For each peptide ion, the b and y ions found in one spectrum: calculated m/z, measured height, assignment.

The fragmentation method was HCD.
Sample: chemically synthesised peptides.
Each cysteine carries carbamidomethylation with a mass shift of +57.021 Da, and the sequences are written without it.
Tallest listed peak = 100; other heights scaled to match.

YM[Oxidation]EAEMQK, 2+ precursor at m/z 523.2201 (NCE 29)
147.113 26 y1
275.171 15 y2
311.106 34 b2
406.212 20 y3
441.688 17 y7++
535.254 13 y4
606.292 35 y5
640.228 5 b5
735.334 100 y6
882.370 32 y7

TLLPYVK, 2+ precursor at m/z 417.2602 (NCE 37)
147.113 36 y1
215.139 74 b2
246.181 77 y2
253.652 10 y4++
409.245 33 y3
506.297 100 y4
619.381 28 y5
732.465 1 y6

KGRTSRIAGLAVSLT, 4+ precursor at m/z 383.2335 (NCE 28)
120.066 54 y1
186.124 1 b2
233.150 3 y2
309.854 1 b9+++
342.225 1 b3
343.706 1 b6++
347.549 2 b10+++
371.228 8 b11+++
433.261 6 b13+++
464.278 5 b9++
520.820 23 b10++
556.338 100 b11++
605.873 52 b12++
649.389 46 b13++

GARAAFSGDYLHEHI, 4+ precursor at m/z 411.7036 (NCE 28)
129.066 4 b2
132.102 13 y1
178.606 2 b4++
214.124 9 b5++
268.135 6 y4++
269.161 25 y2
285.167 15 b3
287.658 3 b6++
324.677 4 y5++
356.204 20 b4
357.502 6 y9+++
398.203 13 y3
406.208 24 y6++
406.524 3 y10+++
427.241 100 b5
463.722 23 y7++
492.233 62 y8++
505.916 3 y13+++
535.262 39 y4
535.749 94 y9++
574.310 26 b6
609.283 8 y10++
648.346 19 y5
811.410 11 y6
926.437 5 y7
983.458 5 y8
1070.490 4 y9

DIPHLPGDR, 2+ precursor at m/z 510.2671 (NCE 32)
175.119 11 y1
229.118 5 b2
326.171 2 b3
347.685 26 y6++
396.212 100 y7++
444.220 47 y4
463.230 6 b4
557.304 30 y5
576.314 3 b5
694.363 14 y6
791.416 24 y7